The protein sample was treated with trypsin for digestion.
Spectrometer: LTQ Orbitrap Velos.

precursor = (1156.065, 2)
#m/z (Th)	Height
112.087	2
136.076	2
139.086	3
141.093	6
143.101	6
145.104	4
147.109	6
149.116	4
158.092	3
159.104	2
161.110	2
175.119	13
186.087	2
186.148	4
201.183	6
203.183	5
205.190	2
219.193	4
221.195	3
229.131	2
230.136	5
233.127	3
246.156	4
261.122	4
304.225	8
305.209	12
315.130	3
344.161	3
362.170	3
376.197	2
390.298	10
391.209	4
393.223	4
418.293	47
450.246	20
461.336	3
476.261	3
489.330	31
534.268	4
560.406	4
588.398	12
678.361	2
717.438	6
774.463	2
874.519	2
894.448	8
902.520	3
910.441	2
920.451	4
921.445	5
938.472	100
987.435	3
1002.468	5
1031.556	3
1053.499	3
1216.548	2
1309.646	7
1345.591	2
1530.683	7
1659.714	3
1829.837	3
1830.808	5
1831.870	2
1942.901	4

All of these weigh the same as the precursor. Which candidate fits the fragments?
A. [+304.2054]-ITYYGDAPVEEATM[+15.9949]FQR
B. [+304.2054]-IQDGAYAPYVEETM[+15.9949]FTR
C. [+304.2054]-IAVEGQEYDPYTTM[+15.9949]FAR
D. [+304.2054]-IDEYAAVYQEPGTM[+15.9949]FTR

C: [+304.2054]-IAVEGQEYDPYTTM[+15.9949]FAR. Number of matched b and y ions: 3 for A, 2 for B, 12 for C and 2 for D.

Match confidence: very high
Marked peaks:
m/z 112.087: imm R-NH3
m/z 136.076: imm Y
m/z 158.092: y1-NH3
m/z 175.119: y1
m/z 229.131: y2-NH3
m/z 246.156: y2
m/z 305.209: tag ion
m/z 315.130: EGQ internal
m/z 344.161: PYT-H2O internal
m/z 362.170: PYT internal
m/z 376.197: y3-NH3
m/z 390.298: a1
m/z 393.223: y3
m/z 418.293: b1
m/z 461.336: a2
m/z 476.261: y4-CH4SO
m/z 489.330: b2
m/z 560.406: a3
m/z 588.398: b3
m/z 717.438: b4
m/z 774.463: b5
m/z 874.519: a6
m/z 902.520: b6
m/z 938.472: y8-CH4SO
m/z 1002.468: y8
m/z 1031.556: b7
m/z 1053.499: y9-CH4SO
m/z 1216.548: y10-CH4SO
m/z 1309.646: b9
m/z 1345.591: y11-CH4SO
m/z 1530.683: y13-CH4SO
m/z 1659.714: y14-CH4SO